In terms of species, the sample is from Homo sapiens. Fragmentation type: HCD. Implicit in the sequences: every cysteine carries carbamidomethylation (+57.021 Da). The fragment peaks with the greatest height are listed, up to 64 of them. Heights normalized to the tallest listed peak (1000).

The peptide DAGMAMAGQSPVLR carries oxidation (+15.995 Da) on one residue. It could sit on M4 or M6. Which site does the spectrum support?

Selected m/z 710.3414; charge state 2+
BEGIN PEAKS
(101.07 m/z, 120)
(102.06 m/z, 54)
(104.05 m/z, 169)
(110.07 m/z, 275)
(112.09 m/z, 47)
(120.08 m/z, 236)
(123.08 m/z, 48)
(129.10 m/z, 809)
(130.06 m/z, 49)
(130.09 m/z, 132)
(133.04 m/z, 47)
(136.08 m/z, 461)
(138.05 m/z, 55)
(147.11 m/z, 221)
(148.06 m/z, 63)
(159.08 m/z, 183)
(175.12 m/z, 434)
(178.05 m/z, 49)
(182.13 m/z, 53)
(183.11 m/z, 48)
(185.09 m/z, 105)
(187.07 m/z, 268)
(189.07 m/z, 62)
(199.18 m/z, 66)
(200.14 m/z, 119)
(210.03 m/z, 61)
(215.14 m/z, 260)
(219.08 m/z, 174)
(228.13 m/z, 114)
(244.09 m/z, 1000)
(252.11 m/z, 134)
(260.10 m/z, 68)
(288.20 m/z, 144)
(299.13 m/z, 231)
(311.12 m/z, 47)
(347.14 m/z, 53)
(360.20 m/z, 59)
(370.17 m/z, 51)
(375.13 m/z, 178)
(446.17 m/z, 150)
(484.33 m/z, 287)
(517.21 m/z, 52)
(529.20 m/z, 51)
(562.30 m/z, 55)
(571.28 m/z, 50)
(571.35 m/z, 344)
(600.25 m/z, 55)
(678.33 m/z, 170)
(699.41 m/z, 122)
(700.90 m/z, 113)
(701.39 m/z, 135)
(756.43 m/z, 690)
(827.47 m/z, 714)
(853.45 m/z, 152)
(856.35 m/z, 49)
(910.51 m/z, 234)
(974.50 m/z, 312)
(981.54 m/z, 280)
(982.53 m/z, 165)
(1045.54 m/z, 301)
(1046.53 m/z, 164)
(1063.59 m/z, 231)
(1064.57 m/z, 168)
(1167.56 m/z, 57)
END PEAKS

The modification lies on M6, hence DAGMAM(+15.99)AGQSPVLR. Checked against b4 at 375.13, y9 at 974.50 and y10 at 1045.54: M6 fits, no fit for M4.

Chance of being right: 99%
Fragment ions:
101.07  Imm-Q
104.05  Imm-M
112.09  Imm-R-17
159.08  a2
175.12  y1
185.09  SP internal
187.07  b2
189.07  GM internal
219.08  AM(+15.99) internal
244.09  b3
260.10  AGM internal
288.20  y2
347.14  a4
370.17  GQSP internal
375.13  b4
446.17  b5
484.33  y4
529.20  b6-64
571.35  y5
600.25  b7-64
678.33  precursor-64^2
699.41  y6
756.43  y7
827.47  y8
910.51  y9-64
974.50  y9
981.54  y10-64
1045.54  y10